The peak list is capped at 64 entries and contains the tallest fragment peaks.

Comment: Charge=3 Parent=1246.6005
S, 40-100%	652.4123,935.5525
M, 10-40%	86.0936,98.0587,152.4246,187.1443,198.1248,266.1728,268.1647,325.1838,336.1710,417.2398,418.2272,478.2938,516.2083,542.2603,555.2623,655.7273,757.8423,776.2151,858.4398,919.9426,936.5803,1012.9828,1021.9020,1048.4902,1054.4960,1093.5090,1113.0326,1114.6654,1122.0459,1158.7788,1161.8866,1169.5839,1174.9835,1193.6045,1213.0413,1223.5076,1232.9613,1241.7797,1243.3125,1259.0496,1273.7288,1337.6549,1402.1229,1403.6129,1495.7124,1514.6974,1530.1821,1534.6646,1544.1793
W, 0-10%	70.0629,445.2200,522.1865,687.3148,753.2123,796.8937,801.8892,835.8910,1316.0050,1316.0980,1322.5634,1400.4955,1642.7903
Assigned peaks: y6 at 652.41, y9 +PSV at 935.55, y13 at 1337.65, y15 +SA at 1495.71, y16 +F at 1642.79, b4 at 445.22, b15 at 1514.70, b15++ at 757.84, b18++ +PQV at 919.94, b19++ +W at 1012.98, b20++ +A at 1048.49, b21++ +F at 1122.05, b25++ at 1316.10, b27++ +GD at 1402.12, b21-H2O++ at 1113.03, b30-H2O++ at 1534.66, int GPI at 268.16, int PQV at 325.18, P immonium at 70.06, L/I immonium at 86.09
Rank 1: HAVHPGESM[Oxidation]GGPVELPQVWAFSADDGDPSVPGPILR
P(correct): 85%
PTMs: oxidation on M9; Share of listed intensity explained: 45%; Backbone bonds with an ion: 10 of 35; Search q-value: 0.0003; Residues the ladder does not order: H1-H4, P5-L15, P16-V18, S22-A23, G26-D27, P28-V30, P31-R36

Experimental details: The analysed material came from Haloferax mediterranei ATCC 33500. enzyme=trypsin. Ion dissociation was performed by CID.